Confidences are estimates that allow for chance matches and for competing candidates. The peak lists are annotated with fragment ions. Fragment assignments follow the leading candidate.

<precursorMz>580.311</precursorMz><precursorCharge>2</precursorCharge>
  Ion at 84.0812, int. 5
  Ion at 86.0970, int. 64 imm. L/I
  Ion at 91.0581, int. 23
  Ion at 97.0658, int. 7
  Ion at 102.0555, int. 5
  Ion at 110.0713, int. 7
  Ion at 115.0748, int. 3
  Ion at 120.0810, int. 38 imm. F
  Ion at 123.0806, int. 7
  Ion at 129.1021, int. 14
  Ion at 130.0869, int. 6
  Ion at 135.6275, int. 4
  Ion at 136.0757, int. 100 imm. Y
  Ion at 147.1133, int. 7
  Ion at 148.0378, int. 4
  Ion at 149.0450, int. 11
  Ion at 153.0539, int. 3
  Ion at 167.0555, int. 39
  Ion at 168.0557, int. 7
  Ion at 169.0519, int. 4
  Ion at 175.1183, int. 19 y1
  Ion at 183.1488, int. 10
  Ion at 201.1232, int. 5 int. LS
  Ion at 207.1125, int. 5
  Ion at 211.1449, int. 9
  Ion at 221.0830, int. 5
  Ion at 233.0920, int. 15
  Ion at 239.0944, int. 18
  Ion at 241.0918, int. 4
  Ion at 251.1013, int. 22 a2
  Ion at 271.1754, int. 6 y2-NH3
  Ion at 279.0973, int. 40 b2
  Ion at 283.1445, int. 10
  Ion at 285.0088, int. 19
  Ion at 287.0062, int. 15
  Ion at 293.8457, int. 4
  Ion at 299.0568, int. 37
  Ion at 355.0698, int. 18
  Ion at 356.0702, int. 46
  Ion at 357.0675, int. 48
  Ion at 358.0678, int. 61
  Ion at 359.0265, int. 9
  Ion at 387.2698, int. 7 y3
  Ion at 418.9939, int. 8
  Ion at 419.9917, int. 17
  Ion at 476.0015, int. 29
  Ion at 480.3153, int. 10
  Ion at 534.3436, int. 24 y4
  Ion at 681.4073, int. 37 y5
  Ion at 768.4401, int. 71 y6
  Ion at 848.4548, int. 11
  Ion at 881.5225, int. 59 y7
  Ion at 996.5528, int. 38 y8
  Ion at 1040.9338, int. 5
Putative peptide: YDLSFFVIR
Confidence: 99%
Runners-up: none in contention
Formula: C57H82N12O14
Share of listed intensity explained: 48%
Bonds covered: 7 of 8
Order taken from the database: V7-I8

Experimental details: The material is from Flavobacterium johnsoniae. Peptides were produced with trypsin as the protease. Data acquired on Q Exactive Plus. Peaks come from MaxQuant's processed lists, in which most multiply charged fragments are given as 1+.